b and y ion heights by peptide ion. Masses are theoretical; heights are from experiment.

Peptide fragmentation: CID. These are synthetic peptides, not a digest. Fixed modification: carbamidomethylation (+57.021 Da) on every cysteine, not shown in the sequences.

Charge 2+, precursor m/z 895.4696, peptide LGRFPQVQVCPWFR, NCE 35
322.187	3	y2
327.214	20	b3
399.735	1	b7^2
463.764	2	b8^2
474.282	16	b4
508.267	2	y3
513.298	2	b9^2
546.276	3	y8^2
571.335	3	b5
593.313	3	b10^2
605.319	32	y4
610.306	2	y9^2
641.840	6	b11^2
658.832	13	y10^2
699.394	11	b6
732.366	8	y11^2
734.880	4	b12^2
765.350	32	y5
798.462	18	b7
808.414	6	b13^2
810.417	20	y12^2
838.928	8	y13^2
864.419	50	y6
926.521	11	b8
992.477	42	y7
1025.589	23	b9
1091.546	32	y8
1185.620	39	b10
1219.604	7	y9
1282.672	2	b11
1316.657	100	y10
1463.725	39	y11
1468.752	8	b12
1615.820	21	b13

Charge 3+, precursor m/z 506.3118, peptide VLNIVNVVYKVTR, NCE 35
175.119	1	y1
213.160	8	b2
252.169	1	y4^2
276.167	1	y2
327.203	4	b3
333.700	1	y5^2
375.235	1	y3
440.287	4	b4
489.790	5	y8^2
503.330	1	y4
539.324	28	y9^2
539.355	28	b5
571.850	1	b10^2
595.866	13	y10^2
621.384	1	b11^2
652.888	100	y11^2
653.398	100	b6
666.393	1	y5
671.908	1	b12^2
709.430	7	y12^2
752.466	1	b7
765.462	1	y6
851.535	1	b8
864.530	1	y7
978.573	1	y8
1014.598	1	b9
1077.641	1	y9

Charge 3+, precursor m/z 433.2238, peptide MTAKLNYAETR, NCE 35
175.119	1	y1
203.108	1	y3^2
233.095	7	b2
238.627	1	y4^2
273.159	1	b5^2
276.167	4	y2
304.133	1	b3
320.158	2	y5^2
330.181	1	b6^2
377.180	1	y6^2
405.209	17	y3
411.713	9	b7^2
447.231	3	b8^2
476.246	10	y4
497.769	3	y8^2
511.752	2	b9^2
533.288	61	y9^2
545.312	2	b5
562.276	1	b10^2
583.812	100	y10^2
639.310	2	y5
659.354	2	b6
753.353	1	y6
822.418	1	b7
866.437	1	y7
893.455	1	b8
994.532	1	y8

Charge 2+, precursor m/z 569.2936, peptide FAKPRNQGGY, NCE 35
182.081	1	y1
219.113	3	b2
239.103	1	y2
296.124	1	y3
347.208	3	b3
357.706	1	b6^2
396.193	1	y7^2
421.735	4	b7^2
424.183	6	y4
444.261	1	b4
450.246	4	b8^2
460.241	52	y8^2
478.757	12	b9^2
495.759	10	y9^2
538.226	2	y5
600.362	2	b5
694.327	2	y6
714.405	2	b6
791.379	100	y7
842.463	1	b7
899.485	1	b8
919.474	6	y8
956.506	1	b9
990.512	1	y9

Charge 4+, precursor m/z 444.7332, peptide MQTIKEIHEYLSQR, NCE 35
152.092	1	y2^2
175.119	2	y1
195.608	2	y3^2
252.150	1	y4^2
260.106	6	b2
301.670	1	b5^2
303.178	7	y2
311.491	1	y7^3
333.682	1	y5^2
361.154	3	b3
366.191	1	b6^2
370.859	8	b9^3
390.210	33	y3
392.200	2	y9^3
398.203	4	y6^2
422.733	2	b7^2
425.213	13	b10^3
434.898	6	y10^3
466.733	2	y7^2
472.593	4	y11^3
474.238	2	b4
491.263	6	b8^2
491.918	5	b12^3
503.294	14	y4
506.275	38	y12^3
523.275	11	y8^2
534.605	2	b13^3
548.962	100	y13^3
587.796	8	y9^2
602.333	2	b5
637.316	18	b10^2
651.844	4	y10^2
666.357	8	y5
693.858	2	b11^2
708.386	2	y11^2
731.376	1	b6
737.374	1	b12^2
795.400	3	y6
801.403	1	b13^2
822.939	1	y13^2
844.460	1	b7
932.458	1	y7
1045.542	1	y8

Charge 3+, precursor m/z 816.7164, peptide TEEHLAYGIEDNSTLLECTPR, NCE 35
272.172	20	y2
341.164	1	b6^2
360.140	1	b3
373.219	33	y3
388.192	2	y6^2
444.734	4	y7^2
451.206	1	b8^2
497.199	3	b4
507.748	7	b9^2
533.250	38	y4
538.774	3	y9^2
572.269	7	b10^2
595.795	2	y10^2
610.283	6	b5
629.783	12	b11^2
653.309	10	y11^2
662.293	90	y5
681.320	18	b6
686.804	22	b12^2
717.830	24	y12^2
730.320	46	b13^2
774.372	13	y13^2
775.377	90	y6
780.844	100	b14^2
802.883	15	y14^2
837.386	42	b15^2
844.384	17	b7
888.461	35	y7
893.928	71	b16^2
901.405	10	b8
919.933	2	y16^2
958.450	69	b17^2
976.475	2	y17^2
989.508	20	y8
1014.489	29	b9
1045.005	3	y18^2
1076.541	9	y9
1088.989	91	b19^2
1143.532	15	b10
1190.583	4	y10
1258.559	4	b11
1305.610	6	y11
1372.602	4	b12
1434.653	2	y12
1459.634	4	b13
1560.681	1	b14
1604.758	1	y14
1673.765	2	b15
1767.822	1	y15
1786.849	1	b16

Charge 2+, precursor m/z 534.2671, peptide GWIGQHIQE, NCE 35
244.108	58	b2
263.635	1	y4^2
276.119	9	y2
340.169	1	b6^2
356.175	1	y6^2
357.192	20	b3
389.203	3	y3
396.711	1	b7^2
412.717	31	y7^2
414.214	5	b4
460.741	47	b8^2
526.262	13	y4
542.272	2	b5
654.321	7	y5
679.331	5	b6
711.342	100	y6
792.415	31	b7
824.426	63	y7
920.474	37	b8

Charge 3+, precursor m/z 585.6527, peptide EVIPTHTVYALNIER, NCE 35
175.119	2	y1
229.118	5	b2
266.148	1	y4^2
304.162	9	y2
322.690	5	y5^2
339.184	1	b6^2
342.202	3	b3
358.208	4	y6^2
389.708	1	b7^2
417.246	11	y3
439.740	19	y7^2
520.774	3	b9^2
531.289	38	y4
539.798	2	y9^2
540.303	1	b5
556.293	7	b10^2
612.835	3	b11^2
644.373	17	y5
658.852	3	y11^2
669.856	1	b12^2
677.362	1	b6
707.378	100	y12^2
715.410	11	y6
726.398	2	b13^2
763.920	23	y13^2
778.409	2	b7
790.920	2	b14^2
813.454	1	y14^2
877.478	2	b8
878.473	19	y7
977.541	1	y8
1040.541	1	b9
1078.589	1	y9
1111.578	1	b10
1224.662	1	b11

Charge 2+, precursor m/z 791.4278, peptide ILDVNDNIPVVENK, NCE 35
227.175	1	b2
261.156	4	y2
342.202	5	b3
390.198	15	y3
441.271	3	b4
489.267	18	y4
514.275	1	y9^2
555.314	3	b5
571.296	1	y10^2
588.335	1	y5
670.341	5	b6
678.344	12	y12^2
685.388	100	y6
784.384	1	b7
798.472	4	y7
897.468	41	b8
912.515	7	y8
994.520	1	b9
1027.542	7	y9
1093.589	16	b10
1141.585	19	y10
1192.657	20	b11
1240.653	8	y11
1321.700	6	b12
1355.680	6	y12
1435.743	2	b13

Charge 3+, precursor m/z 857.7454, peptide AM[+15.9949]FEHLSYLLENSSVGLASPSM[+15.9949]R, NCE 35
297.139	1	y5^2
322.154	1	y2
373.171	2	b6^2
389.200	1	y7^2
409.186	4	y3
467.245	3	y9^2
495.191	2	b4
498.218	2	b8^2
506.239	66	y4
510.761	1	y10^2
554.277	2	y11^2
593.271	82	y5
611.298	4	y12^2
611.302	4	b10^2
632.250	3	b5
664.308	40	y6
675.820	4	y13^2
675.824	4	b11^2
732.362	9	y14^2
745.334	4	b6
776.361	22	b13^2
777.392	25	y7
819.877	10	b14^2
832.366	4	b7
834.414	58	y8
869.411	7	b15^2
870.435	2	y16^2
897.922	20	b16^2
933.482	15	y9
954.464	36	b17^2
970.493	1	y18^2
989.983	100	b18^2
995.429	3	b8
1020.514	7	y10
1033.499	100	b19^2
1082.025	3	b20^2
1103.544	2	y20^2
1107.546	5	y11
1108.513	9	b9
1221.589	6	y12
1221.597	6	b10
1350.632	5	y13
1350.640	5	b11
1463.716	1	y14
1464.683	1	b12
1551.715	1	b13
1638.747	1	b14

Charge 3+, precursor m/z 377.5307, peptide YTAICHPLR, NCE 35
144.605	1	y2^2
175.119	6	y1
193.132	12	y3^2
265.118	86	b2
288.203	2	y2
336.155	2	b3
341.676	30	y5^2
385.256	24	y3
398.218	30	y6^2
422.195	1	b7^2
449.239	1	b4
478.737	1	b8^2
484.261	100	y8^2
522.315	13	y4
609.270	1	b5
682.345	13	y5
746.329	1	b6
795.429	1	y6
866.466	1	y7

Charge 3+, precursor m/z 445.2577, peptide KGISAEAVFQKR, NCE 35
150.108	1	b3^2
152.111	1	y2^2
175.119	8	y1
186.124	1	b2
193.624	1	b4^2
216.140	1	y3^2
229.142	1	b5^2
293.663	1	b6^2
299.208	1	b3
303.214	12	y2
329.182	3	b7^2
378.716	1	b8^2
386.240	1	b4
431.272	28	y3
439.248	1	y7^2
452.250	1	b9^2
457.277	5	b5
516.280	1	b10^2
578.341	100	y4
580.327	4	b11^2
586.320	25	b6
657.357	34	b7
677.409	19	y5
748.446	15	y6
756.425	16	b8
877.489	5	y7
903.493	2	b9
948.526	1	y8
1031.552	1	b10
1035.558	3	y9
1159.647	1	b11